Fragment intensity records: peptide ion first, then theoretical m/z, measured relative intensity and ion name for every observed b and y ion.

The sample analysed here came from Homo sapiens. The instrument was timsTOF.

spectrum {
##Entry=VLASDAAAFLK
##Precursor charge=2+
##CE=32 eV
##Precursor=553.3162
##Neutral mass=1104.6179
260.20, 58 = y2 / 407.27, 38 = y3 / 478.30, 39 = y4 / 549.34, 18 = y5 / 620.38, 36 = y6 / 628.33, 26 = b7 /
735.40, 27 = y7 / 822.44, 78 = y8 / 893.47, 100 = y9 / 1006.56, 62 = y10
}

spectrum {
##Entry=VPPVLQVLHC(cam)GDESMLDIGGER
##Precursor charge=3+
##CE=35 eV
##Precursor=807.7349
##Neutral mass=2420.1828
506.33, 14 = b5 / 531.29, 47 = y5 / 553.76, 70 = y10^2+ / 634.39, 62 = b6 / 646.32, 23 = y6 / 722.87, 32 = b13^2+ /
733.46, 19 = b7 / 759.40, 19 = y7 / 844.87, 44 = y15^2+ / 846.54, 8 = b8 / 890.44, 56 = y8 / 894.41, 42 = y16^2+ /
983.60, 30 = b9 / 1059.52, 31 = b20^2+ / 1106.51, 30 = y10 / 1113.04, 100 = y20^2+ / 1124.04, 26 = b21^2+ / 1161.56, 42 = y21^2+ /
1221.54, 29 = y11 / 1438.59, 24 = y13
}

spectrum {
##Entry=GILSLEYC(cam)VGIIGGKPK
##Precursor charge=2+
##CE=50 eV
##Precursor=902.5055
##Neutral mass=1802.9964
244.17, 72 = y2 / 371.23, 84 = b4 / 486.30, 100 = y5 / 599.39, 56 = y6 / 613.36, 64 = b6 / 712.47, 54 = y7 /
769.49, 83 = y8 / 776.42, 26 = b7 / 868.56, 98 = y9 / 1028.59, 64 = y10 / 1191.66, 47 = y11 / 1320.70, 57 = y12 /
1520.81, 14 = y14
}

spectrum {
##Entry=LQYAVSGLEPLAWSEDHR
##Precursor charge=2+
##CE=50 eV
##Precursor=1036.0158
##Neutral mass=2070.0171
242.15, 87 = b2 / 312.18, 73 = y2 / 405.21, 49 = b3 / 476.25, 100 = b4 / 556.25, 70 = y4 / 575.32, 36 = b5 /
643.28, 32 = y5 / 662.35, 70 = b6 / 719.37, 73 = b7 / 829.36, 57 = y6 / 832.46, 44 = b8 / 900.40, 75 = y7 /
1110.53, 11 = y9 / 1239.58, 25 = y10 / 1242.67, 75 = b12 / 1409.68, 46 = y12 / 1496.71, 79 = y13
}

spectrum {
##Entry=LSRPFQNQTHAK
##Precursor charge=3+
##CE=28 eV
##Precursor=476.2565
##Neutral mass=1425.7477
357.22, 35 = b3 / 454.28, 31 = b4 / 456.26, 38 = y4 / 535.77, 36 = y9^2+ / 584.32, 63 = y5 / 601.35, 100 = b5 /
613.82, 60 = y10^2+ / 657.34, 71 = y11^2+ / 698.36, 12 = y6 / 729.40, 17 = b6 / 971.51, 35 = b8
}

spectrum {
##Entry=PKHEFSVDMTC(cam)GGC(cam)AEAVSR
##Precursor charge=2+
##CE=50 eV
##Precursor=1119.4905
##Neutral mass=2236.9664
492.26, 69 = b4 / 632.34, 21 = y6 / 639.32, 94 = b5 / 825.43, 100 = b7 / 906.41, 44 = y9 / 940.45, 60 = b8 /
1066.44, 67 = y10 / 1167.49, 87 = y11 / 1172.54, 77 = b10
}

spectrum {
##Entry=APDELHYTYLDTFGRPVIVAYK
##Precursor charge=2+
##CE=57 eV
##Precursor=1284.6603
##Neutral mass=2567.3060
413.17, 50 = b4 / 663.31, 100 = b6 / 789.49, 72 = y7 / 826.37, 56 = b7 / 1002.61, 68 = y9
}

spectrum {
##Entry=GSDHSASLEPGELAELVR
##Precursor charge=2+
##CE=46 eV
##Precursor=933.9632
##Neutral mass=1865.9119
274.19, 7 = y2 / 387.27, 30 = y3 / 397.15, 37 = b4 / 484.18, 57 = b5 / 516.31, 58 = y4 / 555.22, 51 = b6 /
587.35, 26 = y5 / 642.25, 42 = b7 / 700.44, 20 = y6 / 755.33, 16 = b8 / 829.48, 11 = y7 / 884.37, 97 = b9 /
886.50, 42 = y8 / 981.43, 18 = b10 / 983.55, 100 = y9 / 1112.59, 23 = y10 / 1167.49, 3 = b12 / 1225.68, 11 = y11 /
1312.71, 19 = y12 / 1383.75, 38 = y13 / 1470.78, 18 = y14
}

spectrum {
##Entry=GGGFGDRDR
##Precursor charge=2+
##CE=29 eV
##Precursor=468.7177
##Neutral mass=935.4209
290.15, 100 = y2 / 319.14, 56 = b4 / 446.25, 56 = y3 / 491.19, 41 = b6 / 561.27, 45 = y4 / 618.30, 62 = y5 /
647.29, 66 = b7 / 762.32, 64 = b8 / 765.36, 46 = y6 / 822.39, 41 = y7
}

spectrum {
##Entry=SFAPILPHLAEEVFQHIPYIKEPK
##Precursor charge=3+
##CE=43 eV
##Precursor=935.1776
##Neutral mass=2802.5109
235.11, 74 = b2 / 244.17, 47 = y2 / 373.21, 40 = y3 / 403.20, 41 = b4 / 516.28, 37 = b5 / 614.39, 29 = y5 /
629.37, 35 = b6 / 700.39, 41 = y11^2+ / 749.92, 19 = y12^2+ / 814.45, 43 = y13^2+ / 874.50, 41 = y7 / 908.97, 100 = b16^2+ /
914.49, 47 = y15^2+ / 987.59, 76 = y8 / 1088.08, 48 = y18^2+ / 1249.69, 47 = y21^2+ / 1280.68, 6 = b22^2+
}

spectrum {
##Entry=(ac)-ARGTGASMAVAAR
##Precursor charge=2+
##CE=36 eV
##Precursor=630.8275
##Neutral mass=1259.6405
270.16, 61 = b2 / 317.19, 100 = y3 / 416.26, 100 = y4 / 776.41, 24 = y8 / 845.39, 27 = b9 / 944.46, 34 = b10
}

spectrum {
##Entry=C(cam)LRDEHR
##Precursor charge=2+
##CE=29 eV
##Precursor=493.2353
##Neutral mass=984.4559
312.18, 67 = y2 / 430.22, 49 = b3 / 441.22, 100 = y3 / 545.25, 94 = b4 / 556.25, 52 = y4 / 674.29, 43 = b5 /
811.35, 52 = b6
}